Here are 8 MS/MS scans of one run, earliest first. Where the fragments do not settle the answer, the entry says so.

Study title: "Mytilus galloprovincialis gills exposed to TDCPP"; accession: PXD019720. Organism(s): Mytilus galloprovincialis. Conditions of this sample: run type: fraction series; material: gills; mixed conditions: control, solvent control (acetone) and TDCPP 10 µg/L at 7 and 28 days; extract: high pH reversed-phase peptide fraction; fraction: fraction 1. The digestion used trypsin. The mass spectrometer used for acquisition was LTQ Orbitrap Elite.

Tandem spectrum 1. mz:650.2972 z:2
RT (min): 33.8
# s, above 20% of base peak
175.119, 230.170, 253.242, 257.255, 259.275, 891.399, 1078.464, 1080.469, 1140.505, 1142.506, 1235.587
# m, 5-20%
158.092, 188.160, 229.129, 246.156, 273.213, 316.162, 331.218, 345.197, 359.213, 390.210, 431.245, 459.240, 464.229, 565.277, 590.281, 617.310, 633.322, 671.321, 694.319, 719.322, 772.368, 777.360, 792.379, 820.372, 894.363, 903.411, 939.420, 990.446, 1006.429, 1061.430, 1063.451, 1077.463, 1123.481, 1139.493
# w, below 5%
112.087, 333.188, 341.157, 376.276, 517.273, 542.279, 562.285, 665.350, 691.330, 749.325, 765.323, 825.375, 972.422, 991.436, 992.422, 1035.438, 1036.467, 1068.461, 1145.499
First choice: (+229.16)-DNMETM(+15.99)SAR, probability 65%; or (+229.16)-DNM(+15.99)ETMSAR, probability 35%
Ion assignments for the leading candidate:
y(1)+	175.119
y(2)+	246.156
y(3)+	333.188
b(1)+	345.197
b(2)+	459.240
b(3)+	590.281
b(4)+	719.322
b(5)+	820.372
y(1)-NH3+	158.092
y(2)-NH3+	229.129
y(3)-NH3+	316.162
y(5)-CH4SO+	517.273
y(7)-CH4SO+	777.360
y(8)-CH4SO+	891.399
b(6)-CH4SO+	903.411
b(7)-CH4SO+	990.446
a(2)+	431.245
a(3)+	562.285
a(4)+	691.330
a(5)+	792.379
immonium R-NH3	112.087
whole tag	230.170

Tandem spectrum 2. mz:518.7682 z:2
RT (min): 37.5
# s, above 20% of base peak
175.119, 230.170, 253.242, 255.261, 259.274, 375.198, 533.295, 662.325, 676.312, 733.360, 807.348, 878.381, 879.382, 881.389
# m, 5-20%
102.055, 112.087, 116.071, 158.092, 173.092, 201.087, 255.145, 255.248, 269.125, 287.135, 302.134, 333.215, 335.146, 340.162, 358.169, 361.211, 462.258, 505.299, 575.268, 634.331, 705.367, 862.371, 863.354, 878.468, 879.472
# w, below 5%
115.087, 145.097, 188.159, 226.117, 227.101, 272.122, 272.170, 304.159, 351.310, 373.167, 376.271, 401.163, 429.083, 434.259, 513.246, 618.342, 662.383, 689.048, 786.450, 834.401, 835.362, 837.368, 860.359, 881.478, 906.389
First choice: (+229.16)-MTAEAER, probability 98%
Molecular formula: C39[13C]4H74N11[15N]O15S
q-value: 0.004
Residues whose order the peaks leave open: none
Ion assignments:
y(1)+	175.119
y(2)+	304.159
y(3)+	375.198
b(1)+	361.211
b(2)+	462.258
b(3)+	533.295
y(1)-NH3+	158.092
y(2)-NH3+	287.135
y(3)-NH3+	358.169
a(1)+	333.215
a(2)+	434.259
a(3)+	505.299
int(AEA)	272.122
int(TAE)	302.134
immonium E	102.055
immonium R-NH3	112.087
whole tag	230.170

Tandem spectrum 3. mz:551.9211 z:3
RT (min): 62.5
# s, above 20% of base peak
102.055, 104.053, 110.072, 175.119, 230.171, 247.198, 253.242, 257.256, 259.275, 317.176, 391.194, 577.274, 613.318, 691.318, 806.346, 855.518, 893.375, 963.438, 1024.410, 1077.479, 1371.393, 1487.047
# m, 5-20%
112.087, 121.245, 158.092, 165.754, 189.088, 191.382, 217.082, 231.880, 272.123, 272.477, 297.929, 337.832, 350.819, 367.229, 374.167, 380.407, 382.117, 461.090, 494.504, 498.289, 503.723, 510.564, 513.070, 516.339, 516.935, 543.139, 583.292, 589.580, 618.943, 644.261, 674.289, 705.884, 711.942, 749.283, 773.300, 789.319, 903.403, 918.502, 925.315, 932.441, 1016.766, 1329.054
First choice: (+229.16)-REDMSDNWSER, probability 99%
Molecular formula: C64[13C]4H105N20[15N]O25S
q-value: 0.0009
Residues whose order the peaks leave open: R1-D3, S9-E10
Ion assignments:
y(1)+	175.119
y(3)+	391.194
y(4)+	577.274
y(5)+	691.318
y(6)+	806.346
y(7)+	893.375
y(8)+	1024.410
b(6)+	963.438
b(7)+	1077.479
y(1)-NH3+	158.092
y(3)-NH3+	374.167
y(5)-NH3+	674.289
y(6)-NH3+	789.319
b(2)-NH3+	498.289
b(3)-NH3+	613.318
immonium E	102.055
immonium M	104.053
immonium R-NH3	112.087
whole tag	230.171

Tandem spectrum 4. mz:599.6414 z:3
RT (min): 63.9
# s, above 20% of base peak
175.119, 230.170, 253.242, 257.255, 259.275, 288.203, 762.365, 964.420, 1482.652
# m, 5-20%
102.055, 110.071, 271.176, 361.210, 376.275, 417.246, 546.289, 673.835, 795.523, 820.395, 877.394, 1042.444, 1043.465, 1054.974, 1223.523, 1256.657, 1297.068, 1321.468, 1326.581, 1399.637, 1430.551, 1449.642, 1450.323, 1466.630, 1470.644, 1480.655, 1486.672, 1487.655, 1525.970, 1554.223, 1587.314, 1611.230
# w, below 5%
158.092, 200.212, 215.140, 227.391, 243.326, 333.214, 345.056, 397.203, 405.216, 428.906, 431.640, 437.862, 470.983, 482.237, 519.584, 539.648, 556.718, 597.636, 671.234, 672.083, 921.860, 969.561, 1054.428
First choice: (+229.16)-MK(+229.16)DSDSEEELR, probability 50%; or (+229.16)-MK(+229.16)DSDSEEEIR, probability 50%
Ion assignments for the leading candidate:
y(1)+	175.119
y(2)+	288.203
y(3)+	417.246
y(4)+	546.289
y(6)+	762.365
y(7)+	877.394
y(8)+	964.420
b(1)+	361.210
y(1)-NH3+	158.092
y(2)-NH3+	271.176
a(1)+	333.214
immonium E	102.055
whole tag	230.170

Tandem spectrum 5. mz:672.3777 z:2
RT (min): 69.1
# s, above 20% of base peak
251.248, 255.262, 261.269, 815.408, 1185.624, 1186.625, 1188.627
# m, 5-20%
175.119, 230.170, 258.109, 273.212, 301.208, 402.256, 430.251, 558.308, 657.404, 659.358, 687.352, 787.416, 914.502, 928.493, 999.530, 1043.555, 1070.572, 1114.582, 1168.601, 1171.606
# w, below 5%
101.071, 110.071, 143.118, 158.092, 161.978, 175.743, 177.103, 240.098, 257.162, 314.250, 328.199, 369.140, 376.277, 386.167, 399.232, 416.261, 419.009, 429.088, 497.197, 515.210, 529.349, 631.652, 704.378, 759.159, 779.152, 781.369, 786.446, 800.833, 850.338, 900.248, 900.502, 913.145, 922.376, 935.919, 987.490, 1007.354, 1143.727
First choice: (+229.16)-AEQEQLAAVR, probability 99%
Molecular formula: C54[13C]4H99N16[15N]O19
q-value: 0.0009
Residues whose order the peaks leave open: none
Ion assignments:
y(1)+	175.119
y(4)+	416.261
y(5)+	529.349
y(6)+	657.404
y(7)+	786.446
y(8)+	914.502
y(9)+	1043.555
b(1)+	301.208
b(2)+	430.251
b(3)+	558.308
b(4)+	687.352
b(5)+	815.408
b(6)+	928.493
b(7)+	999.530
b(8)+	1070.572
y(1)-NH3+	158.092
y(2)-NH3+	257.162
y(3)-NH3+	328.199
y(4)-NH3+	399.232
a(1)+	273.212
a(2)+	402.256
a(4)+	659.358
a(5)+	787.416
a(6)+	900.502
int(QEQ)	386.167
int(EQEQ)	515.210
immonium Q	101.071
whole tag	230.170

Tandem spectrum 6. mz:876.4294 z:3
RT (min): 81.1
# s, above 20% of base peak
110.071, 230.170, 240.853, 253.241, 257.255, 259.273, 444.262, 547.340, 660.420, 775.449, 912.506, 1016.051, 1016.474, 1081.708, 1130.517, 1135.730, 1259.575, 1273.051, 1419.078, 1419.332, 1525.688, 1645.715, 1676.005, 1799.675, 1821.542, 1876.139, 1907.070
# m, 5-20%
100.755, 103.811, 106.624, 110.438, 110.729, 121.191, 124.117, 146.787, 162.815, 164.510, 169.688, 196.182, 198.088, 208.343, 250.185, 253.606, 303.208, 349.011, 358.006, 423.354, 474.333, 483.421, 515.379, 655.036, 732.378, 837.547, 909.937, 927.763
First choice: (+229.16)-VDNTQNDNEVGNDAHDIGNK(+229.16), probability 90%
Molecular formula: C101[13C]8H173N31[15N]2O42
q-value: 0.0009
Residues whose order the peaks leave open: V1-D2, N3-D7, V10-A14, G18-K20
Ion assignments:
y(3)+	547.340
y(4)+	660.420
y(5)+	775.449
y(6)+	912.506
b(2)+	444.262
b(7)+	1016.474
b(8)+	1130.517
b(9)+	1259.575
immonium H	110.071
whole tag	230.170

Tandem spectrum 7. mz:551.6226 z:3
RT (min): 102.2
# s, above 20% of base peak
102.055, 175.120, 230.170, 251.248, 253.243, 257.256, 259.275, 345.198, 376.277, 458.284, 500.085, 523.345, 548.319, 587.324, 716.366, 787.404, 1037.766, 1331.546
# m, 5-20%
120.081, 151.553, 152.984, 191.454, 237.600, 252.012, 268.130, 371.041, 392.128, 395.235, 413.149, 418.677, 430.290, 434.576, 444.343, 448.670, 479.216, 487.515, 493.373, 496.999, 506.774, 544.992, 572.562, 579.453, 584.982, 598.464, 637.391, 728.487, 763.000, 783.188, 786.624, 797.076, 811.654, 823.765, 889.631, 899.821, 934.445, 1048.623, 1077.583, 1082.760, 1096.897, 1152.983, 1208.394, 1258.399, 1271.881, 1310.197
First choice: (+229.16)-DIEEANDNFK(+229.16), probability 99%
Molecular formula: C66[13C]8H115N15[15N]2O25
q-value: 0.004
Residues whose order the peaks leave open: N6-D7
Ion assignments:
y(1)+	376.277
y(2)+	523.345
y(3)+	637.391
b(1)+	345.198
b(2)+	458.284
b(3)+	587.324
b(4)+	716.366
b(5)+	787.404
a(2)+	430.290
immonium E	102.055
immonium F	120.081
whole tag	230.170

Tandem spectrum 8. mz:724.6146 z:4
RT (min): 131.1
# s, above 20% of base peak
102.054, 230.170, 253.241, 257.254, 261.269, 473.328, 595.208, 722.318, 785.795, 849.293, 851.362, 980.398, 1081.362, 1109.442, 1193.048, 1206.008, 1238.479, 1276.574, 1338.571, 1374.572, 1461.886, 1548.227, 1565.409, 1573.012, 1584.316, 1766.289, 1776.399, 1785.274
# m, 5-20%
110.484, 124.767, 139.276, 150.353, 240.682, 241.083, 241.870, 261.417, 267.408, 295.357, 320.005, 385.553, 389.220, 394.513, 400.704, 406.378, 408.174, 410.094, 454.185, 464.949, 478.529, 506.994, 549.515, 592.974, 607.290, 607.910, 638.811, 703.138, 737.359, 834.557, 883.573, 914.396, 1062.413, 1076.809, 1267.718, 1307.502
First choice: (+229.16)-DFDDEEEEVEEVDQQK(+229.16)PK(+229.16), probability 90%
Molecular formula: C116[13C]12H198N25[15N]3O47
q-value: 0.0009
Residues whose order the peaks leave open: D1-D3, V9-K16, P17-K18
Ion assignments:
y(2)+	473.328
b(3)+	607.290
b(4)+	722.318
b(5)+	851.362
b(6)+	980.398
b(7)+	1109.442
b(8)+	1238.479
immonium E	102.054
whole tag	230.170